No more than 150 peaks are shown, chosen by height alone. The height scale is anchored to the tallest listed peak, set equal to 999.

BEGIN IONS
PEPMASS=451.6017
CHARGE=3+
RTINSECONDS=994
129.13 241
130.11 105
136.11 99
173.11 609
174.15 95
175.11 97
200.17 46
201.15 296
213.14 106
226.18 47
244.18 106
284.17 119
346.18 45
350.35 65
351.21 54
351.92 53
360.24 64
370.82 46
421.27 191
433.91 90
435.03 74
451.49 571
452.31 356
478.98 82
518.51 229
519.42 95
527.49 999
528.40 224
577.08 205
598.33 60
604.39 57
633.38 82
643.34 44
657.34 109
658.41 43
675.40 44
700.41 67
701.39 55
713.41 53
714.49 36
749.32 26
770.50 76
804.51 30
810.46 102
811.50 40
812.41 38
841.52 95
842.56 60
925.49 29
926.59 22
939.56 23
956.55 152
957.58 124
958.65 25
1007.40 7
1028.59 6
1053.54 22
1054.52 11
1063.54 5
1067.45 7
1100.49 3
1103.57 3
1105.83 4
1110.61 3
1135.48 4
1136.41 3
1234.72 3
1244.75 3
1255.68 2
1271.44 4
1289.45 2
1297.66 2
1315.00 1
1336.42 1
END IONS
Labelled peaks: y2 +PK 244.18 | y4 +RK 528.40 | y5 +E 657.34 | y6 +L 770.50 | y7 +A 841.52 | y7(2+) 421.27 | y8 +D 956.55 | y8(2+) 478.98 | y9 +P 1053.54 | y9(2+) 527.49 | y9(3+) 351.92 | y10(2+) +V 577.08 | y11(2+) +L 633.38 | b2 +SL 201.15 | y1-18 129.13 | y2-18 226.18 | y8-17 939.56 | y9-18(2+) 518.51 | a2 173.11 | y5 M+1 658.41 | y7 M+1 842.56 | y9 M+1 1054.52
First choice: SLVPDALERKPK [firm]
Modifications: none; Molecular formula: C60H105N17O18; Monoisotopic mass: 1351.7823 Da; Share of listed intensity explained: 57%; Cleavages seen: 9 of 11; Protein: Serine racemase (SRR, Q9GZT4); Location: 66-77; Observed mass: 1351.783 Da; Residues whose order the peaks leave open: R9-K10, P11-K12

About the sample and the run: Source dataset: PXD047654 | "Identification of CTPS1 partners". The sample analysed here came from Homo sapiens. Proteolytic enzyme: trypsin. Instrument: Orbitrap Fusion, HCD. The fragment scans are low resolution (about ±0.5 m/z).